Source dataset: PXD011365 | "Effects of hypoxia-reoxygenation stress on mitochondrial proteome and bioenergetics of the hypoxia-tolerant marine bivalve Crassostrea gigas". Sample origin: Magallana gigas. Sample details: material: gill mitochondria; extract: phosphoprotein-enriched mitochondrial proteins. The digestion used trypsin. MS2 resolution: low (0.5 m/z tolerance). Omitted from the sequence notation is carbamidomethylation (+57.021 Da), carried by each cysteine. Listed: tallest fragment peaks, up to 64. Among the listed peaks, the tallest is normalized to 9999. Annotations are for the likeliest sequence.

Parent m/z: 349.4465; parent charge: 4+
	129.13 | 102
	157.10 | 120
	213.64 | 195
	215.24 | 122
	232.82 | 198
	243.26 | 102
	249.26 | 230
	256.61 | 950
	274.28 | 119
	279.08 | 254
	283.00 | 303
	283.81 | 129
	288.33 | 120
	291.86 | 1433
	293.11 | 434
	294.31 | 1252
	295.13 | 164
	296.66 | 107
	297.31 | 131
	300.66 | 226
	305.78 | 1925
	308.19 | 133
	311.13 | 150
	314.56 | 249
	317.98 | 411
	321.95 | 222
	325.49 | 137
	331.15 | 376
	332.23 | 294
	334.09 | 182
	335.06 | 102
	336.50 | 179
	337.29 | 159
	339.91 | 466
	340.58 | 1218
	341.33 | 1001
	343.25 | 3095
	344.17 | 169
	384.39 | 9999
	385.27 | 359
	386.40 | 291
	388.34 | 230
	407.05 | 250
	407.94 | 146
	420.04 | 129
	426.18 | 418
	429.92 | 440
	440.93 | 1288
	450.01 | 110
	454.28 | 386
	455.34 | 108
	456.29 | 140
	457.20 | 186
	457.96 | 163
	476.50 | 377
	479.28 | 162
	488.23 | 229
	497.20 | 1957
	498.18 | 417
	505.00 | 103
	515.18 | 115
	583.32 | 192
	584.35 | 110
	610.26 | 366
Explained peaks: 384.39 y7^2; 497.20 b5-18; 305.78 b6-18^2; 440.93 y8^2; 294.31 y8^3; 341.33 b7-18^2; 256.61 y7^3; 426.18 b4-18; 454.28 y4; 476.50 y9^2; 455.34 y4+i
Putative peptide: EKGEALAIEHGIK (very strong)
Modifications: none
Elemental formula: C61H103N17O20
Calculated mass: 1393.7565 Da
Mass error: +0.3 ppm
Explained intensity: 55%
Bonds covered: 4 of 12
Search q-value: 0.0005
Precursor neutral mass: 1393.757 Da